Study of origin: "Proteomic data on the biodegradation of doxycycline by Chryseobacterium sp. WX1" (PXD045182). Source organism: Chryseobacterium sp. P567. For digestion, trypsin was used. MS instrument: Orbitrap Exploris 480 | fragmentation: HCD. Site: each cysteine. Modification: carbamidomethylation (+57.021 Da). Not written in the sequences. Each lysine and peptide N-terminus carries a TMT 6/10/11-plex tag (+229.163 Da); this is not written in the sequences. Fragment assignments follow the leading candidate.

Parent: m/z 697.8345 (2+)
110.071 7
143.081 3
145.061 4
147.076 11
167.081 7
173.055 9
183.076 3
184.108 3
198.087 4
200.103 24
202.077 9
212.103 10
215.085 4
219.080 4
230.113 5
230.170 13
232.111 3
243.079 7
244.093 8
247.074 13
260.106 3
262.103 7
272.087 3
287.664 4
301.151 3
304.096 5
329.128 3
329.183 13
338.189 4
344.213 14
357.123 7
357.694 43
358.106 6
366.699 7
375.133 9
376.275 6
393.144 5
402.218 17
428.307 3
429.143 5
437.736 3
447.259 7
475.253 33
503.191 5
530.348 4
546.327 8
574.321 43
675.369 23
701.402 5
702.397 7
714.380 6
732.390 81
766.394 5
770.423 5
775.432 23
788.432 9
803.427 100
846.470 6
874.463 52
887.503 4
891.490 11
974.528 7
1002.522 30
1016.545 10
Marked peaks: {"147.08": "y2 +GA", "262.10": "y3 +D", "393.14": "y4 +M", "344.21": "b1 +N", "475.25": "b2 +M", "574.32": "b3 +V", "675.37": "b4 +T", "732.39": "b5 +G", "803.43": "b6 +A", "874.46": "b7 +A", "1002.52": "b8 +Q", "244.09": "y3-H2O", "375.13": "y4-H2O", "503.19": "y5-H2O", "714.38": "b5-H2O", "447.26": "a2", "546.33": "a3", "775.43": "a6", "846.47": "a7", "974.53": "a8", "143.08": "internal-AA", "145.06": "internal-DG-CO", "173.06": "internal-DG", "200.10": "internal-AQ", "212.10": "internal-TGA-H2O", "219.08": "internal-MD-CO", "230.11": "internal-TGA", "232.11": "internal-QM-CO", "247.07": "internal-MD", "260.11": "internal-QM", "301.15": "internal-TGAA", "304.10": "internal-MDG", "329.18": "internal-VTGA", "230.17": "cleaved tag"}
Peptide matches:
#1 NMVTGAAQMDGA (99%)
Modifications: only the fixed ones | Molecular formula: C53[13C]4H96N15[15N]O20S2 | Theoretical neutral mass: 1393.6533 Da | Share of listed intensity explained: 73% | Bond coverage: 10 of 11 | Measured neutral mass: 1393.654 Da | Cleavage: one end was not made by the enzyme | Residues whose order the peaks leave open: G11-A12